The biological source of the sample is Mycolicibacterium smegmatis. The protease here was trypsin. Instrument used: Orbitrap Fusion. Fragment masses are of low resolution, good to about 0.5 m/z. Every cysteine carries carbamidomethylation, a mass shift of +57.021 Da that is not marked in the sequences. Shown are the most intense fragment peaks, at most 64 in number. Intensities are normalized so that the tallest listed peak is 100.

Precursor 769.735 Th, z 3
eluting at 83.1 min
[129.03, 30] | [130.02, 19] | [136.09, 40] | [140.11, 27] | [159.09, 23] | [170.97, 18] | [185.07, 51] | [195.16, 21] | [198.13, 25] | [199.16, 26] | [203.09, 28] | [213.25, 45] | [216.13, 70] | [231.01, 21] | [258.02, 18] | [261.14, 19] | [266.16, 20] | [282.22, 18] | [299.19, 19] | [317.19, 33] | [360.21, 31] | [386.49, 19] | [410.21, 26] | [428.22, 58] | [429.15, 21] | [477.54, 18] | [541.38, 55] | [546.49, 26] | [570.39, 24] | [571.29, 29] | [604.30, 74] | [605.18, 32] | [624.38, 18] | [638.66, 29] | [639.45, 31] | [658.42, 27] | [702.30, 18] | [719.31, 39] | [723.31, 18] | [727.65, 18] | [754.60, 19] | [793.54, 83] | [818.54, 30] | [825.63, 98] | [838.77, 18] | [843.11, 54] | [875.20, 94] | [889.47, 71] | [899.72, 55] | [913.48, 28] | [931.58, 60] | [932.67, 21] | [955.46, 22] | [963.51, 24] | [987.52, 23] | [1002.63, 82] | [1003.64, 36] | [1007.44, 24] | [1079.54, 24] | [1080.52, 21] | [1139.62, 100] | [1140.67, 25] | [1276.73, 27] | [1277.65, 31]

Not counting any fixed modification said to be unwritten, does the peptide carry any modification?
Modified: yes (oxidation on M8).

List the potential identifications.
#1 ETSQLVLM(ox)IHHLAVDGVSWR 99%

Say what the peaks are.
159.09 Imm-W; 203.09 a2; 231.01 b2; 360.21 y6^2; 428.22 b4-18; 570.39 y10^2; 604.30 y5; 605.18 y5 M+1; 638.66 y11^2; 658.42 b6; 702.30 y6-17; 719.31 y6; 818.54 y7; 825.63 y14^2; 875.20 y15^2; 889.47 y8; 931.58 y16^2; 1002.63 y9; 1003.64 y9 M+1; 1139.62 y10; 1140.67 y10 M+1; 1276.73 y11

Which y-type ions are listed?
y5, y6, y7, y8, y9, y10, y11, y14, y15 and y16.

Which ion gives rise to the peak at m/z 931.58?
The m/z 931.58 peak is y16^2, meaning the last 16 residues (LVLMIHHLAVDGVSWR), charge 2+.